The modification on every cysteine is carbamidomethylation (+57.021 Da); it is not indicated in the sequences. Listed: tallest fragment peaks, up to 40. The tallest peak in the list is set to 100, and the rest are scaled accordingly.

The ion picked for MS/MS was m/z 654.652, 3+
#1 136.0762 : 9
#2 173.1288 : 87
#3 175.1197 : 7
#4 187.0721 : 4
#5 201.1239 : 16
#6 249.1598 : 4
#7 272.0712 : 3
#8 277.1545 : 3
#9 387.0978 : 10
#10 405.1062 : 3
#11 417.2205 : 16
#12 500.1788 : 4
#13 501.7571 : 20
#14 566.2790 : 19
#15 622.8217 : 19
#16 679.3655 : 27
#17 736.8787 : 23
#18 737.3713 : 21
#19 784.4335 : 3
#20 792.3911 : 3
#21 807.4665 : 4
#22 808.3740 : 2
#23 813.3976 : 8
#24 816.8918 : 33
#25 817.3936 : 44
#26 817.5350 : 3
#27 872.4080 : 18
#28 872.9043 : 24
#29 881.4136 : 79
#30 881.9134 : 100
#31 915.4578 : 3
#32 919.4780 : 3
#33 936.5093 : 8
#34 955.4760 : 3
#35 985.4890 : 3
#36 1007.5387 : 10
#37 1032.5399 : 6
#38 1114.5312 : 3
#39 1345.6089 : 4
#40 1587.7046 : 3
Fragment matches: y14++ 13C at 881.9134 | a2 at 173.1288 | y14++ at 881.4136 | y13++ 13C at 817.3936 | y13++ at 816.8918 | y11++ at 679.3655 | y14-NH3++ at 872.9043 | y12++ at 736.8787 | y8++ at 501.7571 | y9++ at 566.2790 | y10++ at 622.8217 | y14-H2O++ at 872.4080 | y3 at 417.2205 | b2 at 201.1239 | internal ECD-H2O at 387.0978 | y1 at 175.1197 | y8-NH3 at 985.4890 | internal ECD at 405.1062 | y9-NH3 at 1114.5312 | y13-NH3++ at 808.3740
Ranked matches:
1. SIECDLLESLNRDQNR (0.99)
Modified residues: only the fixed ones | Backbone bonds with an ion: 9 of 15 | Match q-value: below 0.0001 | Neutral mass: 1960.934 Da | Order not shown by the fragments: S1-I2, S9-D13, Q14-N15

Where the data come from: The biological source of the sample is Mus musculus. Experimental condition: strain: EL4; tumor type: T cell lymphoma; extract: membrane-enriched fraction. The proteins were cleaved with trypsin. Note that the data were acquired on Q Exactive with HCD fragmentation.